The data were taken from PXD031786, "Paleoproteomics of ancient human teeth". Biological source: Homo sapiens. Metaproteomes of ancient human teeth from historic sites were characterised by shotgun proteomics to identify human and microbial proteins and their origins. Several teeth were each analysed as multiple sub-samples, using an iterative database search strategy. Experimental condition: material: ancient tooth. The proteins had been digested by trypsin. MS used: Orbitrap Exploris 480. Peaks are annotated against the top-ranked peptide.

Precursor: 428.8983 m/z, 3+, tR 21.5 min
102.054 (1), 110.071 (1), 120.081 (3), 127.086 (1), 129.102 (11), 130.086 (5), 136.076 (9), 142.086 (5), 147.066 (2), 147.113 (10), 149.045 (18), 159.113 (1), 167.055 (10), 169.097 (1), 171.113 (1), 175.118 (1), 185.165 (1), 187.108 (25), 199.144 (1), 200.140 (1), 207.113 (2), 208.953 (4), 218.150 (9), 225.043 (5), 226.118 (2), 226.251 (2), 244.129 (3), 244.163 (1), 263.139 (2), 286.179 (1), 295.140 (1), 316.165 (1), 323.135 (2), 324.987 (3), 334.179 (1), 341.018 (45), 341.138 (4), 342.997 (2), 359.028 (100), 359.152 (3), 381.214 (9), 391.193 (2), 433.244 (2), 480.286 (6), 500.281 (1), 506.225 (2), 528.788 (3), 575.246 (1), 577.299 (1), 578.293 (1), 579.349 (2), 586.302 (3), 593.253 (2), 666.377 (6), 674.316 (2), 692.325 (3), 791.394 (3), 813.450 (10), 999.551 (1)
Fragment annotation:
  147.113 y(1) +K
  218.150 y(2) +A
  381.214 y(3) +Y
  480.286 y(4) +V
  579.349 y(5) +V
  666.377 y(6) +S
  813.450 y(7) +F
  999.551 y(8) +K(+58.01)
  500.281 y(8)^2
  528.788 y(9)^2 +G
  586.302 y(10)^2 +D
  129.102 y(1)-H2O
  130.086 y(1)-NH3
  200.140 y(2)-H2O
  577.299 y(10)-H2O^2
  316.165 internal FSV-H2O
  334.179 internal FSV
  433.244 internal FSVV
  506.225 internal DGK(+58.01)F
  120.081 Imm-F
  136.076 Imm-Y
Peptide: LDGK(+58.01)FSVVYAK
Confidence: 75%